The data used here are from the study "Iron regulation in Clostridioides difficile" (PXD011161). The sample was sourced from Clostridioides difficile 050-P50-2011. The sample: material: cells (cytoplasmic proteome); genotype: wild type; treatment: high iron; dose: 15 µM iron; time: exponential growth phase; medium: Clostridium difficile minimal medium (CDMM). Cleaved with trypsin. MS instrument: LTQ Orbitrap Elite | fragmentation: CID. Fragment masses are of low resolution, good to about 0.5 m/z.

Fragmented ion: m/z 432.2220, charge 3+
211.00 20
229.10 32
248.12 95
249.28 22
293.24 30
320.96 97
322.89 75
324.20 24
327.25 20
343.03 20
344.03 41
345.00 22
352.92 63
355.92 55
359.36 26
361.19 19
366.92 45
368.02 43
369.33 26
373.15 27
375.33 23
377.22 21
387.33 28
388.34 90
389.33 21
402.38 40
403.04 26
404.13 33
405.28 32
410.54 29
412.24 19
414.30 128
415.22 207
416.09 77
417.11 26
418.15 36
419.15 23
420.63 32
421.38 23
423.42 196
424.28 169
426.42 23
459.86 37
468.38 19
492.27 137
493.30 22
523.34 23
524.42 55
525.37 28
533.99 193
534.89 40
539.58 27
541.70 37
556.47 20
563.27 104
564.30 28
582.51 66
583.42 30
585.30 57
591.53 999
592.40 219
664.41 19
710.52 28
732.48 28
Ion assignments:
591.53	y10++
533.99	y9++
492.27	y4
563.27	y5
248.12	y2
585.30	b5
229.10	b2
732.48	b6
564.30	y5 iso1
493.30	y4 iso1
377.22	y3
Possible sequences:
- IDKVEFADETK (99%)
Mods: none
Formula: C57H91N13O21
Calculated monoisotopic mass: 1293.6452 Da
Matched intensity: 40%
Bonds covered: 7 of 10
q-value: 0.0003
Protein: D-proline reductase (Dithiol) proprotein PrdA (prdA, A0A9P3YR60)
Protein's organism: Clostridioides difficile
Neutral mass: 1293.644 Da
Order not fixed by the main ion series: K3-E5, T10-K11